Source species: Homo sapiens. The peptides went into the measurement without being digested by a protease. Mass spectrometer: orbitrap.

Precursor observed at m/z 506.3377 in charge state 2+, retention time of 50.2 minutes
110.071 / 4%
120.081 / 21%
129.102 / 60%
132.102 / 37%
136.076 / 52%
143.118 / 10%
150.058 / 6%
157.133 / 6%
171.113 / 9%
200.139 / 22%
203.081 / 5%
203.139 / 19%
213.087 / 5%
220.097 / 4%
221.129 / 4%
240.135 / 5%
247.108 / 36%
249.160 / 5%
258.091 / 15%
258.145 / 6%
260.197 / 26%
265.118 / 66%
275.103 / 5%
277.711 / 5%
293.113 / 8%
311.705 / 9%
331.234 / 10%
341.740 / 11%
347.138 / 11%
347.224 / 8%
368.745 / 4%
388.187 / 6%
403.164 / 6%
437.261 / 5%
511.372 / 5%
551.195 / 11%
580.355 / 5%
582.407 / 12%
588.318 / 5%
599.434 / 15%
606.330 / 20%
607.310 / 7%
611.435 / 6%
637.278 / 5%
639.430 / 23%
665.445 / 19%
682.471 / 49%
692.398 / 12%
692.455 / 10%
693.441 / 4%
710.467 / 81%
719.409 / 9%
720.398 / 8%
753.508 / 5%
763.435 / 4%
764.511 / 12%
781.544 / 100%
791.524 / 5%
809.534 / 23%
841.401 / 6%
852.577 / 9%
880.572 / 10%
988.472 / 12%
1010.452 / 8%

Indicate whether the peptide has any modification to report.
Modifications to report: none.

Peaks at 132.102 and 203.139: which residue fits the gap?
Spacing 71.037 -> alanine (A), residue mass 71.037.

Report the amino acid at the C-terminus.
It is leucine or isoleucine (L/I).

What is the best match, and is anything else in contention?
KRLLQAVAL (prob. 85%); KIRQALVAI (prob. 15%)
Different peptides fit this precursor.

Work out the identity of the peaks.
781.544: a7, 710.467: b6, 682.471: a6, 132.102: y1, 809.534: b7, 639.430: b5, 203.139: y2, 880.572: b8, 692.455: b6-H2O, 311.705: b5-NH3++, 852.577: a8, 347.224: b6-NH3++, 611.435: a5, 791.524: b7-H2O, 511.372: b4, 693.441: b6-NH3

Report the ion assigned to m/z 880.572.
Peak at m/z 880.572, assigned b8: the first 8 residues (KRLLQAVA), charge 1+.

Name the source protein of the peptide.
Polypeptide N-acetylgalactosaminyltransferase 10 (GALNT10, Q86SR1), residues 6 to 14.

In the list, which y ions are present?
y1 and y2.